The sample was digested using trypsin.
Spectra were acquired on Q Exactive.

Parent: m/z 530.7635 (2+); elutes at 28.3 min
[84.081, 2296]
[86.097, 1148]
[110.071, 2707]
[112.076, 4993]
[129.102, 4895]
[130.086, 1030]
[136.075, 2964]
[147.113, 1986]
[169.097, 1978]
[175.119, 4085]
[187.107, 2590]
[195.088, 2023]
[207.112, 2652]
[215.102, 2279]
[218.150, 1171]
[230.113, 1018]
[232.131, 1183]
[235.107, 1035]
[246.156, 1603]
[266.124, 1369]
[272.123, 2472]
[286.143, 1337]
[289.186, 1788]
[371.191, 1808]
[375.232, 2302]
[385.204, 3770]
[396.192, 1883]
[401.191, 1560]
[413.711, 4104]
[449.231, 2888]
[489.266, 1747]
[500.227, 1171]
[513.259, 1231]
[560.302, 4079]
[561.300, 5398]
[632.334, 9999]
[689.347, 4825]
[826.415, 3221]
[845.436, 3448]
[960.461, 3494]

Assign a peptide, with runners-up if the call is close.
1. YAGHAADTVR (99%)

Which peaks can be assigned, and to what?
y1 = 175.119 | y3 = 375.232 | y5 = 561.300 | y6 = 632.334 | y7++ = 385.204 | y8 = 826.415 | y8++ = 413.711 | y9++ = 449.231 | b2 = 235.107 | b5 = 500.227 | a2 = 207.112 | int. GH = 195.088 | int. AGH = 266.124 | H immonium = 110.071 | Y immonium = 136.075

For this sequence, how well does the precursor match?
The calculated m/z is 530.7622, so the error is +2.5 ppm.

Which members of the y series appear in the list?
y1, y3, y5, y6, y7, y8 and y9.

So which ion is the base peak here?
That's y6 at m/z 632.334, in other words the last 6 residues (AADTVR), charge 1+.

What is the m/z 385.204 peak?
The peak at m/z 385.204 is the ion y7++, which here means the last 7 residues (HAADTVR), charge 2+.